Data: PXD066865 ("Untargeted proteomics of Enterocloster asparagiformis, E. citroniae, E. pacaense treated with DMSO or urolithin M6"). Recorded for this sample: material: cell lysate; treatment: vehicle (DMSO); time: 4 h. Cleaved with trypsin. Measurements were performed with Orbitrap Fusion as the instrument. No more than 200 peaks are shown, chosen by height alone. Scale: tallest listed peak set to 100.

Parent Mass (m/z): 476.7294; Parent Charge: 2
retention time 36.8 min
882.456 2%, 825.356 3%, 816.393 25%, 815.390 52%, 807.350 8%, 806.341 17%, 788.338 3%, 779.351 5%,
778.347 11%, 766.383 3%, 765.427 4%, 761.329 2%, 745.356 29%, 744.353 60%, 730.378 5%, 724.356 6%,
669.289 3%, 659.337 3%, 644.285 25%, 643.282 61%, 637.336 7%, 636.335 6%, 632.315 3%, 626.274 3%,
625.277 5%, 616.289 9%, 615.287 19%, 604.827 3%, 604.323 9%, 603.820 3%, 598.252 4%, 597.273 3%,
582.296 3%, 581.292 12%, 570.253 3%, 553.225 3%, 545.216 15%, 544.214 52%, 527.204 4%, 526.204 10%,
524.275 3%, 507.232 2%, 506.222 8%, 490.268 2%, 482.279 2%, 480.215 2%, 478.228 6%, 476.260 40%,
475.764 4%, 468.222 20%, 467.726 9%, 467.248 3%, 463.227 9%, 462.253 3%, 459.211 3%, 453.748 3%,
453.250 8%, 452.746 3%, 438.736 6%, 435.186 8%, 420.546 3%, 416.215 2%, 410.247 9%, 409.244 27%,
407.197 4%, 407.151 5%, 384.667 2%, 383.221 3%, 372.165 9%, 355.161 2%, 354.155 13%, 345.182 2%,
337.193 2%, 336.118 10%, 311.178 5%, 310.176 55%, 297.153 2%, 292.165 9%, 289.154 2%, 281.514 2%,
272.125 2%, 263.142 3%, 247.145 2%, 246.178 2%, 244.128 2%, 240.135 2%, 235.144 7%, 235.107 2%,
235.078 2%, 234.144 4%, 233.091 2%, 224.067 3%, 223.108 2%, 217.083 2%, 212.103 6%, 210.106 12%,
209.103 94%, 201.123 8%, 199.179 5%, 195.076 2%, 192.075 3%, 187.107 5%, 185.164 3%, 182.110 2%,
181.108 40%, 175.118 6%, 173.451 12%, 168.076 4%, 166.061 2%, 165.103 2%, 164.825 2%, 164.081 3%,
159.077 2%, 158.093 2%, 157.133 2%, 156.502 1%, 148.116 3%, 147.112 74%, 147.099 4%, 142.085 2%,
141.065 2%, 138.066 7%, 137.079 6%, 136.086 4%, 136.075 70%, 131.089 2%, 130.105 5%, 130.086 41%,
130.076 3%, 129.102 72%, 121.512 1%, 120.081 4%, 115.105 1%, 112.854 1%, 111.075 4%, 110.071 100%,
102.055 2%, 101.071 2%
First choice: HAYGDVYK
Confidence: 99%
Molecular formula: C44H61N11O13
Share of listed intensity explained: 75%
Bonds covered: 7 of 7
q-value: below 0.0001
Precursor neutral mass: 951.444 Da
Stretches of unproven order: none
What each peak is: 110.071 immonium H, 111.075 immonium H 13C, 129.102 y1-18, 130.086 y1-17, 130.105 y1-18 13C, 131.089 y1-17 13C, 136.075 immonium Y, 137.079 immonium Y 13C, 147.112 y1, 148.116 y1 13C, 181.108 a2, 182.110 a2 13C, 209.103 b2, 210.106 b2 13C, 235.107 internal AY, 272.125 internal GDV, 292.165 y2-18, 310.176 y2, 311.178 y2 13C, 336.118 internal YGD, 354.155 b3-18, 355.161 b3-18 13C, 372.165 b3, 409.244 y3, 410.247 y3 13C, 435.186 internal YGDV, 467.726 prec-18^2, 524.275 y4, 526.204 b5-18, 527.204 b5-18 13C, 544.214 b5, 545.216 b5 13C, 581.292 y5, 582.296 y5 13C, 615.287 a6, 616.289 a6 13C, 625.277 b6-18, 643.282 b6, 644.285 b6 13C, 744.353 y6, 745.356 y6 13C, 778.347 a7, 779.351 a7 13C, 788.338 b7-18, 806.341 b7, 807.350 b7 13C, 815.390 y7, 816.393 y7 13C